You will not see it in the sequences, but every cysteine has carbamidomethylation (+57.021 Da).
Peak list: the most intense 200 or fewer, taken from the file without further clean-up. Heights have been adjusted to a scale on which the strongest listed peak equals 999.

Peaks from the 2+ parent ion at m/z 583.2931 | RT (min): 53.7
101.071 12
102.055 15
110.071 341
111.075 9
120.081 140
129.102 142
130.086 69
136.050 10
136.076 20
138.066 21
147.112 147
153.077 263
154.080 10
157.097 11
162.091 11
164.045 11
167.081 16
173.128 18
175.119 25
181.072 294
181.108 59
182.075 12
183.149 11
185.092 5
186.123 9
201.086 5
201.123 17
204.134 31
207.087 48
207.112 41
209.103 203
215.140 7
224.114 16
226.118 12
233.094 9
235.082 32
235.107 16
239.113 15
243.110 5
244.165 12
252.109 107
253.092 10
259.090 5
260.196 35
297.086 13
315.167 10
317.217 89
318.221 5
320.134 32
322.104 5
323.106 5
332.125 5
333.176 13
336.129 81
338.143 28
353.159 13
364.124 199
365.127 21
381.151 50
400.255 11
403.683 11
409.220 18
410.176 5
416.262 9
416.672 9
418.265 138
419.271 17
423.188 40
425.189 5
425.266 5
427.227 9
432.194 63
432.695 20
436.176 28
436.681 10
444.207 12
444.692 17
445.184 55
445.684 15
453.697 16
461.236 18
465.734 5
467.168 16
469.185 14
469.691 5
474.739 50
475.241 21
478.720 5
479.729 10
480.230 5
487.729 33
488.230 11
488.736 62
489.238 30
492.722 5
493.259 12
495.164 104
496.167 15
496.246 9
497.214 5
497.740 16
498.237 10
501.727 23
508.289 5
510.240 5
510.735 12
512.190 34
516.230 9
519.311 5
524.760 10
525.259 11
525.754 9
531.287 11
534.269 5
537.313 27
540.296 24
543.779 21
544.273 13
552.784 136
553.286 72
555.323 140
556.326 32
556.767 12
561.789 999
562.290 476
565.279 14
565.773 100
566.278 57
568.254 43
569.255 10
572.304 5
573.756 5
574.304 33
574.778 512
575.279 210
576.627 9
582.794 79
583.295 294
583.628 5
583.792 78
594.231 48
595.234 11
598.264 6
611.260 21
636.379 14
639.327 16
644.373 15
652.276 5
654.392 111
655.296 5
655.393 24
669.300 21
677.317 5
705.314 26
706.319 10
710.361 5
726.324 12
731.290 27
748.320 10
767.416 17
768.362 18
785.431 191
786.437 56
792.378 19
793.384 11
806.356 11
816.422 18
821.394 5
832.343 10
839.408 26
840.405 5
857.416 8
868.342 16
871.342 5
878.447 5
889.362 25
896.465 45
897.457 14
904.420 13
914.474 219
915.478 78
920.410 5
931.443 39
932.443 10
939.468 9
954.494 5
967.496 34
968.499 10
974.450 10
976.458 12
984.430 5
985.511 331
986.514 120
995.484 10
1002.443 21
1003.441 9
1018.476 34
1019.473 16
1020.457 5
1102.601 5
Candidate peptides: {"[Carbamyl]-HAEMVHTGLK": "confident"}
Mods: carbamylation on the N-terminus
Protein: Adenylyl cyclase-associated protein 1 (CAP1, Q01518)
Order taken from the database: none
Labelled peaks: 102.055 immonium E; 110.071 immonium H; 111.075 immonium H iso1; 129.102 y1-18; 130.086 y1-17; 147.112 y1; 153.077 a1; 154.080 a1 iso1; 181.072 b1; 182.075 b1 iso1; 201.086 internal AE; 224.114 a2; 239.113 internal HT; 252.109 b2; 260.196 y2; 317.217 y3; 318.221 y3 iso1; 332.125 internal AEM; 353.159 a3; 381.151 b3; 400.255 y4-18; 409.220 internal HTGL; 418.265 y4; 419.271 y4 iso1; 425.189 b7(2+); 444.692 b8-18(2+); 453.697 b8(2+); 493.259 y9(2+); 497.214 internal EMVH; 510.240 b9(2+); 512.190 b4; 537.313 y5-18; 555.323 y5; 556.326 y5 iso1; 574.778 precursor-17(2+); 575.279 precursor-17(2+) iso1; 583.295 precursor(2+); 583.792 precursor(2+) iso1; 611.260 b5; 636.379 y6-18; 654.392 y6; 655.393 y6 iso1; 748.320 b6; 767.416 y7-18; 785.431 y7; 786.437 y7 iso1; 896.465 y8-18; 914.474 y8; 915.478 y8 iso1; 967.496 y9-18; 968.499 y9-18 iso1; 985.511 y9; 986.514 y9 iso1

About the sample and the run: The sample comes from Homo sapiens. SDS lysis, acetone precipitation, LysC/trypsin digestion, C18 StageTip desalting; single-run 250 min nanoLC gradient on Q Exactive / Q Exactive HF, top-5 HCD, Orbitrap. The sample: material: cell line; strain: 59M. Enzyme: trypsin. Fragmentation = HCD.